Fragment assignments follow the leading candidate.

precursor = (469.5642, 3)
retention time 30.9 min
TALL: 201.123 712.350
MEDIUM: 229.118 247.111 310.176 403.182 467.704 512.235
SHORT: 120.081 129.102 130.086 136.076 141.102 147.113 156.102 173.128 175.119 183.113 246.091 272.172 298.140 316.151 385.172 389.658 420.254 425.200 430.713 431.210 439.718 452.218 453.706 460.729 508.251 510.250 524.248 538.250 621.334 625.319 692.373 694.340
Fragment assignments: a2 (129.102); y2 (247.111); b8^2 (403.182); b9^2 (467.704); b10^2 (524.248)
Candidate peptides:
  VGHSTAHDEIIPM, likely

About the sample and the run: Sample: Homo sapiens. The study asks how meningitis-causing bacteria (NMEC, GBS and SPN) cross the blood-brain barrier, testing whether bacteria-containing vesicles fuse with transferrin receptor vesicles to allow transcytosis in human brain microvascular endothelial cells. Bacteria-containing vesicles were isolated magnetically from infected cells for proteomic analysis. Recorded for this sample: strain: HBMEC (human brain microvascular endothelial cells). The proteins were cleaved with trypsin. Fragment spectra were generated by HCD and measured on Q Exactive HF.